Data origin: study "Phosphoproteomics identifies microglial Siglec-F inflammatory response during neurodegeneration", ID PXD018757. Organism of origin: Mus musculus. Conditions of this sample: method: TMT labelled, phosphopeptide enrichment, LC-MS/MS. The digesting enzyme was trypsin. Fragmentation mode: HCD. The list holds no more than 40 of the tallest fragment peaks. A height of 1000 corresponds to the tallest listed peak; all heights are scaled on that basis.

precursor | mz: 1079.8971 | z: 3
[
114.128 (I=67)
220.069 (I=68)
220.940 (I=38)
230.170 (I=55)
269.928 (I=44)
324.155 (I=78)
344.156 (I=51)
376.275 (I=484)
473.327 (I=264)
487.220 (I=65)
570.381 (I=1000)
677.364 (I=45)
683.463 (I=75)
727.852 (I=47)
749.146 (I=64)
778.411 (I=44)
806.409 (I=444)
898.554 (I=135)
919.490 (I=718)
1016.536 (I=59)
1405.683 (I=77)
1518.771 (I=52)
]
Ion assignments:
376.275  y1
473.327  y2
570.381  y3
683.463  y4
898.554  y6
677.364  b5
806.409  b6
919.490  b7
1016.536  b8
1405.683  b11
1518.771  b12
778.411  a6
324.155  internal PPE
344.156  internal SQQ
487.220  internal PPEY
230.170  cleaved tag
Potential peptides: {"[TMT6plex]-ASSTTELPPEYLTS[Phospho]PLSQQSQLPPK[TMT6plex]": 0.60, "[TMT6plex]-ASSTTELPPEYLTSPLS[Phospho]QQSQLPPK[TMT6plex]": 0.15, "[TMT6plex]-ASSTTELPPEYLT[Phospho]SPLSQQSQLPPK[TMT6plex]": 0.05}
These differ only in where the modification sits.
Protein match: Hepatocyte growth factor-regulated tyrosine kinase substrate (Hgs, Q99LI8) | Position in protein: 227-251 | Species: Mus musculus | Precursor neutral mass: 3236.669 Da